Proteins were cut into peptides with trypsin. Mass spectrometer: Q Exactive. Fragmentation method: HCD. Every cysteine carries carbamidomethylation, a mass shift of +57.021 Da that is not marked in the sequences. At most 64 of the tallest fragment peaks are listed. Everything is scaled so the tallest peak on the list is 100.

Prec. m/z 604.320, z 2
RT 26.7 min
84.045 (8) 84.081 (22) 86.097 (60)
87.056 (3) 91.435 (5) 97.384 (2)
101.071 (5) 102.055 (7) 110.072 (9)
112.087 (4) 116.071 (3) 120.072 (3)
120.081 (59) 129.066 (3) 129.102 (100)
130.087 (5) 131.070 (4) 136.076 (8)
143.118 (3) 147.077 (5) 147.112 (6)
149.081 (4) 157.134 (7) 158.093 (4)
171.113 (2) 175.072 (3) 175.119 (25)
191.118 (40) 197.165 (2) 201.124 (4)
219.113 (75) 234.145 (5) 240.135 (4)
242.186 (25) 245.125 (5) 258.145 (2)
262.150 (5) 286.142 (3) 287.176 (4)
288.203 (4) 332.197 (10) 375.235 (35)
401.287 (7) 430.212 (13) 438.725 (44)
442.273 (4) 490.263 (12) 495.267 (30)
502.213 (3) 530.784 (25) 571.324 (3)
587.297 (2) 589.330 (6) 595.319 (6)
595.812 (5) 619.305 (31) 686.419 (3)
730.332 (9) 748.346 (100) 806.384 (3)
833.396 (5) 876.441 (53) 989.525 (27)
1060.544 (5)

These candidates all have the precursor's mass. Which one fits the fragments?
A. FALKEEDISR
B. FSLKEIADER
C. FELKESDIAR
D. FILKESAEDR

Candidate A.

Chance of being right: 0.99
Ion assignments: 748.346 [y6] | 219.113 [b2] | 86.097 [Imm-L/I] | 120.081 [Imm-F] | 876.441 [y7] | 438.725 [y7^2] | 191.118 [a2] | 375.235 [y3] | 619.305 [y5] | 495.267 [y8^2] | 989.525 [y8] | 530.784 [y9^2] | 242.186 [int. LK] | 175.119 [y1] | 84.081 [Imm-K-NH3] | 430.212 [y7-NH3^2] | 490.263 [y4] | 332.197 [b3] | 730.332 [y6-H2O] | 84.045 [Imm-E-H2O] | 102.055 [Imm-E] | 589.330 [b5] | 595.319 [prec-H2O^2] | 833.396 [b7] | 595.812 [prec-NH3^2] | 262.150 [y2] | 245.125 [y2-NH3] | 158.093 [y1-NH3] | 240.135 [int. KE-H2O] | 112.087 [Imm-R-NH3] | 201.124 [int. IS] | 502.213 [int. KEED] | 571.324 [b5-H2O] | 258.145 [int. KE]